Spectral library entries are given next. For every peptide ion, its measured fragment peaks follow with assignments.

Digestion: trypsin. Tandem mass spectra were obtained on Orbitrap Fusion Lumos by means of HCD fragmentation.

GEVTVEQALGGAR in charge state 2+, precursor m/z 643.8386
110.07 16
120.08 21
129.10 65
136.08 18
141.10 21
147.11 29
159.08 16 a(2)
169.10 20
173.13 18 int. VT-CO
175.12 27 y(1)
183.11 32 int. VT-H2O
187.07 58 b(2)
200.14 96
201.12 36 int. VT
215.14 16
218.15 18
228.13 32 int. LGG
229.12 15 int. EV
240.13 18
251.10 17
258.14 21 a(3)
270.11 19
286.14 31 b(3)
360.20 50 y(4)
369.18 50 b(4)-H2O
387.19 18 b(4)
434.22 28
444.28 29
468.24 19 b(5)-H2O
473.28 31 y(5)
544.32 24 y(6)
604.33 31
616.34 19
672.38 37 y(7)
717.41 22
801.42 100 y(8)
900.49 24 y(9)
960.50 18
1001.54 33 y(10)
1061.55 30
Reliability: secure

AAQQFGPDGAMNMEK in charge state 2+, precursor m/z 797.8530
101.07 37 immonium Q
115.09 15 a(2)
120.08 11 immonium F
129.10 21 y(1)-H2O
136.08 9
143.08 25 b(2)
146.09 10
147.11 19 y(1)
175.12 18
200.10 17 int. AQ
239.11 19
240.10 27
257.12 38 int. QQ
258.14 11 y(2)-H2O
270.11 11 int. GPD
271.14 45 b(3)
276.16 12 y(2)
288.17 21
328.16 14 int. AQQ
373.19 13
387.17 32
399.20 22 b(4)
407.20 16 y(3)
458.21 16
484.22 10
496.71 21 y(9)(2+)
501.25 16
521.24 31 y(4)
546.27 22 b(5)
652.28 29 y(5)
653.78 10 y(12)-H2O(2+)
709.30 9
717.81 21 y(13)-H2O(2+)
723.32 12 y(6)
780.34 45 y(7)
789.33 9
992.42 46 y(9)
1049.44 100 y(10)
1196.51 39 y(11)
1307.55 12 y(12)-NH3
Reliability: secure

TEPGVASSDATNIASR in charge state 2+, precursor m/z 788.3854
129.10 3
147.11 3
155.08 19 int. PG
166.09 2
175.12 4 y(1)
178.27 2
203.10 9 a(2)
218.15 3
226.15 8
229.12 4
231.10 7 b(2)
254.15 27 int. PGV
262.15 3 y(2)
297.19 8
325.19 13 int. PGVA
333.18 3
333.19 4 y(3)
337.19 3
342.20 4
412.22 4 int. PGVAS
446.27 3 y(4)
466.23 2 b(5)-H2O
484.24 4 b(5)
559.34 2
614.28 4
644.36 3
655.33 3
661.36 6 y(6)
664.33 10 y(14)-H2O(2+)
673.34 100 y(14)(2+)
732.40 12 y(7)
779.89 4
847.43 10 y(8)
934.46 18 y(9)
1021.49 34 y(10)
1092.53 39 y(11)
1104.56 3
1191.60 4 y(12)
1248.62 4 y(13)
1345.67 3 y(14)
Reliability: secure